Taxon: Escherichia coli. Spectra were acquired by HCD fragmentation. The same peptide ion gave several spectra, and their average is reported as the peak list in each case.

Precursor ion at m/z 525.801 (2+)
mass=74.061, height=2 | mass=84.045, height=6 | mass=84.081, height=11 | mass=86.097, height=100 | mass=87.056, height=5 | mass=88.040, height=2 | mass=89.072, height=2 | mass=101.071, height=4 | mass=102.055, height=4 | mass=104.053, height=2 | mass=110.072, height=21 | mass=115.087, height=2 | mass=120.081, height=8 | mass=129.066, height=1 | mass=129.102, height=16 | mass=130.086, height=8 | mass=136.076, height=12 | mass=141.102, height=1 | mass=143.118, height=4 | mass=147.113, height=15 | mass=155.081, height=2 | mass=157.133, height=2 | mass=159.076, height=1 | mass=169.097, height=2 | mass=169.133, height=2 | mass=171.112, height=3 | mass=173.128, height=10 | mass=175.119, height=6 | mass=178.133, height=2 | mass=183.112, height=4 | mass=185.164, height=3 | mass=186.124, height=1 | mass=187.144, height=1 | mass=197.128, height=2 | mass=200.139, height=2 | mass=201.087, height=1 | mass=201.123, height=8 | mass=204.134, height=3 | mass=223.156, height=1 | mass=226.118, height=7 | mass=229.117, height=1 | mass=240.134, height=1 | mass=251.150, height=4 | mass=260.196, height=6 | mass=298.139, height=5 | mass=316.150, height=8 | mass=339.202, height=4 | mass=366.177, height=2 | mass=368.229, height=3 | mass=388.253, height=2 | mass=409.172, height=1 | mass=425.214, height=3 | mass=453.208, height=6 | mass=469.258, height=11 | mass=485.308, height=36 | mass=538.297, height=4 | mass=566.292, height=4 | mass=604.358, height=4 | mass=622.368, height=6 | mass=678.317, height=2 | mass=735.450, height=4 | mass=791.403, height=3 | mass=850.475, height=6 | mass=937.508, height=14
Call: ISDLHPQLK
Confidence: confident, 99%
Chemical formula: C47H79N13O14; Intensity explained: 80%; Cleavages seen: 8 of 8
Labelled peaks: y1 (147.113), y2 (260.196), y3 (388.253), y4 (485.308), y5 (622.368), y6 (735.450), y6++ (368.229), y7 (850.475), y8 (937.508), y8++ (469.258), b2 (201.123), b3 (316.150), b5 (566.292), b7 (791.403), y1-H2O (129.102), y1-NH3 (130.086), b2-H2O (183.112), b3-H2O (298.139), a2 (173.128), a5 (538.297), internal-LH-CO (223.156), internal-PQ (226.118), internal-DL (229.117), internal-LH (251.150), internal-PQL (339.202), internal-DLH (366.177), internal-SDLH (453.208), imm(Q-NH3) (84.045), imm(K-NH3) (84.081), imm(L/I) (86.097), imm(D) (88.040), imm(Q) (101.071), imm(H) (110.072)